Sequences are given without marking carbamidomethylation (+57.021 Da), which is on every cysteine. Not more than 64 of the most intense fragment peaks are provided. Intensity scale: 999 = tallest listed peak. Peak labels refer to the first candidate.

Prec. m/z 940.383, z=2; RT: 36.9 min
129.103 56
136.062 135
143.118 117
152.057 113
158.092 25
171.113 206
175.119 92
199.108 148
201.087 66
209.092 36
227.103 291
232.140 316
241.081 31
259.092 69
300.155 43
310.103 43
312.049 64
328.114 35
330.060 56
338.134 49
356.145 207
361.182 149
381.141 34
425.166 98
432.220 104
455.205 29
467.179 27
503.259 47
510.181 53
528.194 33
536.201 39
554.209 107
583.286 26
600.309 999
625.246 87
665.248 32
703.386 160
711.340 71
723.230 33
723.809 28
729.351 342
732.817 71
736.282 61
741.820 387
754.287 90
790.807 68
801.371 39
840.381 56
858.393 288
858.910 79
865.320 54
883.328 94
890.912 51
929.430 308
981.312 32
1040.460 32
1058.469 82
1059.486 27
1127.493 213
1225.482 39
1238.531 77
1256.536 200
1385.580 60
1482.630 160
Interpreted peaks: 175.12 (y1 +R), 232.14 (y2 +G), 361.18 (y3 +E), 432.22 (y4 +A), 503.26 (y5 +A), 600.31 (y6 +P), 729.35 (y7 +E), 858.39 (y8 +E), 929.43 (y9 +A), 1058.47 (y10 +E), 1225.48 (y11 +S(ph)), 790.81 (y14++ +PEE), 171.11 (b2 +VA), 300.16 (b3 +E), 158.09 (y1-NH3), 583.29 (y6-NH3), 711.34 (y7-H2O), 840.38 (y8-H2O), 1040.46 (y10-H2O), 1127.49 (y11-H3PO4), 1256.54 (y12-H3PO4), 1385.58 (y13-H3PO4), 1482.63 (y14-H3PO4), 741.82 (y14-H3PO4++), 143.12 (a2), 199.11 (internal EP-CO), 201.09 (internal AE), 209.09 (internal EP-H2O), 227.10 (internal EP), 241.08 (internal EE-H2O), 259.09 (internal EE), 338.13 (internal EPE-H2O), 356.15 (internal EPE)
Plausible peptides:
  VAEPEES(ph)EAEEPAAEGR (confidence 99%)
Formula: C73H115N20O36P | Calculated mass: 1878.7520 Da | Matched intensity: 73% | Bond coverage: 13 of 16 | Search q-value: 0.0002 | Protein match: Matrix-remodeling-associated protein 7 (Mxra7, Q9CZH7) | Protein positions: 73-89 | Organism: Mus musculus | Order taken from the database: V1-A2, P4-E6

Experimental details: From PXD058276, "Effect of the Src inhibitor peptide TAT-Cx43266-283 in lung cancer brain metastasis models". Taxon: Mus musculus. The digest was prepared with trypsin. The data come from Q Exactive.